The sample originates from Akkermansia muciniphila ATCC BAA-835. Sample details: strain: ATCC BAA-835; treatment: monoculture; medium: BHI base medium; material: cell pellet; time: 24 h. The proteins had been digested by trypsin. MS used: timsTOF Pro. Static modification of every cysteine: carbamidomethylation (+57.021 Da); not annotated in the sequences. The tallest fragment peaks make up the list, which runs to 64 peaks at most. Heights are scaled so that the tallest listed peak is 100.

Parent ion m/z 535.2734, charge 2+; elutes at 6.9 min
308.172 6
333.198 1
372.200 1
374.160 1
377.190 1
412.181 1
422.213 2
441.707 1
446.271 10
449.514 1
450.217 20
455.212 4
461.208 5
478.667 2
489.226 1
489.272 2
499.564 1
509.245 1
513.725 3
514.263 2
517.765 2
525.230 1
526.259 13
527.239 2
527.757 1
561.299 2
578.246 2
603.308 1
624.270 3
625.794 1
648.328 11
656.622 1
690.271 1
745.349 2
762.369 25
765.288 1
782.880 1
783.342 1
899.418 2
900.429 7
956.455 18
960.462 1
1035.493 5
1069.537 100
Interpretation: LGHNSDTGIR
Conf.: 99%
Competing matches: none
Modified residues: none
Precursor mass error: +1.0 ppm
Share of listed intensity explained: 80%
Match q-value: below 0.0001
From protein: AI-2E family transporter (Amuc_0719, B2UQ21)
Position in protein: 182-191
Organism: Akkermansia muciniphila
Order not shown by the fragments: T7-R10
Annotation:
b3: 308.172
b4: 422.213
y8-NH3 2+: 441.707
y4: 446.271
y8 2+: 450.217
b5: 509.245
precursor-H2O 2+: 526.259
y5: 561.299
b6: 624.270
y6: 648.328
y7-NH3: 745.349
y7: 762.369
y8: 899.418
y9: 956.455
precursor: 1069.537